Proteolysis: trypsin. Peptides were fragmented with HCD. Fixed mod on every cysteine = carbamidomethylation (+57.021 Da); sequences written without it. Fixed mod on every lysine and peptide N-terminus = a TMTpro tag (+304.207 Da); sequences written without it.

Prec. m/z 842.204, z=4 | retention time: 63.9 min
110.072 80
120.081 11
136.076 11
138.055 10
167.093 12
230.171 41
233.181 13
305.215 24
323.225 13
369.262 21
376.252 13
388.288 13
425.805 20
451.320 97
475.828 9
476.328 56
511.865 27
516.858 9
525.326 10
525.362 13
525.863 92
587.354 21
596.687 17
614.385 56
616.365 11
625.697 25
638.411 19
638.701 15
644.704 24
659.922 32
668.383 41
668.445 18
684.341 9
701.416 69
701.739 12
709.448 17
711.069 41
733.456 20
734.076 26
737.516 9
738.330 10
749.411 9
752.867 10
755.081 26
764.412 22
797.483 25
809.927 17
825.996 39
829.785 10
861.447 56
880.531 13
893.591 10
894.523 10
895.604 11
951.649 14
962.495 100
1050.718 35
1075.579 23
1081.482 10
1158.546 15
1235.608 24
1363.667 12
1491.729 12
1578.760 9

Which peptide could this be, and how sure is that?
1. KITVPGNFQGHSGAQCITCSYK (0.99)

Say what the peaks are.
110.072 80 imm(H)
120.081 11 imm(F)
136.076 11 imm(Y)
138.055 10 ?
167.093 12 ?
230.171 41 ?
233.181 13 ?
305.215 24 whole tag
323.225 13 ?
369.262 21 b1++
376.252 13 ?
388.288 13 ?
425.805 20 b2++
451.320 97 y1
475.828 9 ?
476.328 56 b3++
511.865 27 ?
516.858 9 b4-H2O++
525.326 10 ?
525.362 13 ?
525.863 92 b4++
587.354 21 ?
596.687 17 b11+++
614.385 56 y2
616.365 11 ?
625.697 25 b12+++
638.411 19 ?
638.701 15 ?
644.704 24 b13+++
659.922 32 b7++
668.383 41 b14+++
668.445 18 ?
684.341 9 ?
701.416 69 y3
701.739 12 ?
709.448 17 ?
711.069 41 b15+++
733.456 20 b8++
734.076 26 ?
737.516 9 b1
738.330 10 ?
749.411 9 ?
752.867 10 ?
755.081 26 ?
764.412 22 b16+++
797.483 25 b9++
809.927 17 ?
825.996 39 b10++
829.785 10 ?
861.447 56 y4
880.531 13 ?
893.591 10 ?
894.523 10 b11++
895.604 11 ?
951.649 14 b3
962.495 100 y5
1050.718 35 b4
1075.579 23 y6
1081.482 10 ?
1158.546 15 y18++
1235.608 24 y7
1363.667 12 y8
1491.729 12 y10
1578.760 9 y11

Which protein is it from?
FACT complex subunit SSRP1 (SSRP1, Q08945, Homo sapiens), residues 325 to 346.